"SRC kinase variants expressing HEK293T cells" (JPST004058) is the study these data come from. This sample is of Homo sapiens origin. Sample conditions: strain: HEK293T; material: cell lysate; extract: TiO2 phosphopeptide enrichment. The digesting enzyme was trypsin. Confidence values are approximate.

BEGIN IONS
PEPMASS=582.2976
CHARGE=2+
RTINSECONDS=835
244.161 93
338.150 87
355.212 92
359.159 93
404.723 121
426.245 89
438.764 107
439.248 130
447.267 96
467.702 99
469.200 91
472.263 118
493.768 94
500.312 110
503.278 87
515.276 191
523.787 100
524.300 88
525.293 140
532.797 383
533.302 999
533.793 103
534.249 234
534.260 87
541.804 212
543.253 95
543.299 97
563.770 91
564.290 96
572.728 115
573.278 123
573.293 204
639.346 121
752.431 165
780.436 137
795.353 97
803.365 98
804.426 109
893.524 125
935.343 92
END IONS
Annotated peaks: y4 = 500.312, y7-H3PO4 = 780.436, y8-H3PO4 = 893.524, y8-H3PO4^2 = 447.267, parent-H3PO4^2 = 533.302, parent-H2O^2 = 573.293
Best hit: ATLS[+79.9663]NPKPQK - 90%
Formula: C47H83N14O18P | Monoisotopic mass: 1162.5747 Da | Precursor mass error: +5.1 ppm | Explained intensity: 29% | Cleavages seen: 1 of 9 | Protein's organism: Homo sapiens